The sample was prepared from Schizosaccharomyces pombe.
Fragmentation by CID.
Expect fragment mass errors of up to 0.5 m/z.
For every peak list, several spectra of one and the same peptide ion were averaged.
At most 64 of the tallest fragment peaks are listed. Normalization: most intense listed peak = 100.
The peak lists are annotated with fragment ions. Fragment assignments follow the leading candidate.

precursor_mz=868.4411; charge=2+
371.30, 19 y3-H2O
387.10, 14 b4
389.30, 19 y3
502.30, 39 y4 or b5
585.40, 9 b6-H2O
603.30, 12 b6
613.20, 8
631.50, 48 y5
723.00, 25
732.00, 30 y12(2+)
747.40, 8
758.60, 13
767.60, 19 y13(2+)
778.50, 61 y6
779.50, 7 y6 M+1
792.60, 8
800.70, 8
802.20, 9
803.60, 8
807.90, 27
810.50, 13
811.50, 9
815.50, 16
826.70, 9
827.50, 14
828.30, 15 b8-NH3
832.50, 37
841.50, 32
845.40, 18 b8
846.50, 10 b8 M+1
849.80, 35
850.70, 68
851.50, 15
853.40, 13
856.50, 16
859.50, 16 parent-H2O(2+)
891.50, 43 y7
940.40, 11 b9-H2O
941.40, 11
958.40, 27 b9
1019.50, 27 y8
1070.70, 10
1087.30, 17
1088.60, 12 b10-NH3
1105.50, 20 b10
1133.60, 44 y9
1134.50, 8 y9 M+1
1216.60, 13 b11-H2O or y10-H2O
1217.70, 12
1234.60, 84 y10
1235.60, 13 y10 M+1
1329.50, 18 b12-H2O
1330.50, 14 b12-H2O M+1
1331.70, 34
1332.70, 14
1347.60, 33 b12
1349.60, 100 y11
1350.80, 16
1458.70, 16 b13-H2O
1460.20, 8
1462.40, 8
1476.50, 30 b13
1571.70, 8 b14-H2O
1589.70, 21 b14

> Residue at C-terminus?
K = lysine.

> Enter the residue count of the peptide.
It contains 15 residues.

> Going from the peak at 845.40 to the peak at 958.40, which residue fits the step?
A difference of 113.00 is observed; it matches leucine or isoleucine (L/I), residue mass 113.08.

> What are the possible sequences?
DSALDTNQLFELELK [0.99]

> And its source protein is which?
Vacuolar protein-sorting protein bro1 (bro1, O13783), residues 632 to 646.